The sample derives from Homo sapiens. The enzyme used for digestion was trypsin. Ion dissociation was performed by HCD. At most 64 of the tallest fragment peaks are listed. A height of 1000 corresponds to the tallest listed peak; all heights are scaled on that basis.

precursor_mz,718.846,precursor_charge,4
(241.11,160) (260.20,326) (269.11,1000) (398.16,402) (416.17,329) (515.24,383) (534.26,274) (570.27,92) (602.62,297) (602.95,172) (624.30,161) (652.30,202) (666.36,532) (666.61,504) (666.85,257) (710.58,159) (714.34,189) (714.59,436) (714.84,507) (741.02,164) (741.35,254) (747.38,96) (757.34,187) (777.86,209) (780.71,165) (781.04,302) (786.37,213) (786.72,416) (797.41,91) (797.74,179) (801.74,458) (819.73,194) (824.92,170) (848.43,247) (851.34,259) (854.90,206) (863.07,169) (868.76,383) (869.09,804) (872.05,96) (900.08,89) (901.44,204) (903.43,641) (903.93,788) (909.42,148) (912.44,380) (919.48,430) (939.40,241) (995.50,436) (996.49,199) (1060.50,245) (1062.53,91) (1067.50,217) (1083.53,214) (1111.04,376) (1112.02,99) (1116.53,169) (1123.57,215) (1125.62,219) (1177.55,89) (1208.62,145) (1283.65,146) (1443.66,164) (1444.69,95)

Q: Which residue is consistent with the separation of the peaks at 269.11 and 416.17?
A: Gap 147.06: phenylalanine (F), residue mass 147.07.

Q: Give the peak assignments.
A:
260.20 y2
1083.53 y8
1283.65 y10
1443.66 y11
786.37 y12^2+
854.90 y13^2+
570.27 y13^3+
903.43 y14^2+
602.62 y14^3+
1060.50 y17^2+
1111.04 y18^2+
741.02 y18^3+
786.72 y19^3+
819.73 y20^3+
868.76 y21^3+
912.44 y22^3+
269.11 b2
416.17 b3
515.24 b4
652.30 b5
939.40 b8
1067.50 b9
534.26 b9^2+
909.42 b22^3+
777.86 y12-NH3^2+
398.16 b3-H2O
241.11 a2
624.30 a5
714.34 parent-H2O^4+
714.59 parent-NH3^4+
714.84 parent-NH3^4+ isotope
741.35 y18^3+ isotope
869.09 y21^3+ isotope
903.93 y14^2+ isotope

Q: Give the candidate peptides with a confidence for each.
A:
* HMFVHTGEKPHQC[Carbamidomethyl]SIC[Carbamidomethyl]WRSFSLK 99%

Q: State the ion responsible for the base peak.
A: Peak at m/z 269.11, assigned b2: the first 2 residues (HM), charge 1+.